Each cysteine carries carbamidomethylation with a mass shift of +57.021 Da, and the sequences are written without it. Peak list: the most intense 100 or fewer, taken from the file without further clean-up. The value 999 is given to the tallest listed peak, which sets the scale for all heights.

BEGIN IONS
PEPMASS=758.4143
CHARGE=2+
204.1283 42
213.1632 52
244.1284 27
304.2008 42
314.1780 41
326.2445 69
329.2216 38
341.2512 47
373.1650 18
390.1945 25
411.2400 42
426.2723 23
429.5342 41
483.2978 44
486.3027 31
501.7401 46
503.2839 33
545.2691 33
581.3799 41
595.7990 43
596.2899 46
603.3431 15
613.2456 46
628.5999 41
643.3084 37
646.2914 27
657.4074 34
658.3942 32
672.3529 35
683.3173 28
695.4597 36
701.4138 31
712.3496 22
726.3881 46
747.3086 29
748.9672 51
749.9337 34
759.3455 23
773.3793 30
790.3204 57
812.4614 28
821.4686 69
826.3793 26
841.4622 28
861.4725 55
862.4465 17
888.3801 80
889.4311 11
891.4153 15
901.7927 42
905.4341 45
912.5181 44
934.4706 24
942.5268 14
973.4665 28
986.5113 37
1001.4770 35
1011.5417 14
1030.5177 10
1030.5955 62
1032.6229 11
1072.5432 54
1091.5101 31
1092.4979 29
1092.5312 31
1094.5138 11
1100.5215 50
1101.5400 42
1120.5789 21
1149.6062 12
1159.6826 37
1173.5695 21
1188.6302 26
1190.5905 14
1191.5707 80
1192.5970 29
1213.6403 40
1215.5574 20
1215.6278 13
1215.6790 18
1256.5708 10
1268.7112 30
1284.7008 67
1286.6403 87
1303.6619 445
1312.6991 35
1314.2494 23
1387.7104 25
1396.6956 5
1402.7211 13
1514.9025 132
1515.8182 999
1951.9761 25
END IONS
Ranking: {"IVLVDDRECLVGK": 0.99}
Mods: only the fixed ones; Monoisotopic mass: 1514.8127 Da; Mass error: +0.9 ppm; Intensity explained: 45%; Protein: Phosphoribosylformylglycinamidine synthase (Pfas, Q5SUR0); Location: 598-610; Organism: Mus musculus
Annotated peaks: b2 = 213.1632; b3 = 326.2445; y10^2 = 595.7990; y7 = 861.4725; a9 = 1072.5432; y9 = 1091.5101; b9 = 1100.5215; y10-17 = 1173.5695; y10 = 1190.5905; b10 = 1213.6403; a11 = 1284.7008; y11-17 = 1286.6403; y11 = 1303.6619; b11 = 1312.6991; y12 = 1402.7211; parent = 1515.8182

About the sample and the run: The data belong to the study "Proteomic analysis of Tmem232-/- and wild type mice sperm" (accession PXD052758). The sample was taken from Mus musculus. Experimental condition: material: sperm from caudal epididymis; time: 8 weeks old; multiplexed genotypes: Tmem232 knockout and wild type. Proteolysis was carried out with trypsin. The instrument was timsTOF Pro. These are deconvoluted peaks, so an ion of higher charge, the precursor included, can appear at its 1+ m/z.